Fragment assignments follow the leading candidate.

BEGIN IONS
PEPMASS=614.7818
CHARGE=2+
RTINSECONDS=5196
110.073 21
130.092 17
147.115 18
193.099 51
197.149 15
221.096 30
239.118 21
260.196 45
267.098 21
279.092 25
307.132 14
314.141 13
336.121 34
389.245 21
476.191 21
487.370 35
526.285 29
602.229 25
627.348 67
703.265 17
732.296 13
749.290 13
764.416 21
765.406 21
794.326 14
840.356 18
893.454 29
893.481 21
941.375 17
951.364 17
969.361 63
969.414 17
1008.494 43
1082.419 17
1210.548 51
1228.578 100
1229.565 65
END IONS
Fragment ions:
1228.578 precursor
627.348 y5
969.361 b8
193.099 a2
260.196 y2
1008.494 y8
336.121 b3
221.096 b2
893.454 y7
602.229 b5
764.416 y6
110.073 imm(H)
239.118 internal-HT
389.245 y3
476.191 b8-H2O 2+
147.115 y1
703.265 b6
951.364 b8-H2O
Best candidate: GYDEHTHELK
Probability correct: 99%
Modified residues: none; Precursor error: -2.4 ppm; Matched intensity: 60%; Cleavages seen: 8 of 9; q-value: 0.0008; Precursor neutral mass: 1227.549 Da; Residues the ladder does not order: G1-Y2

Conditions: Proteolytic enzyme: trypsin.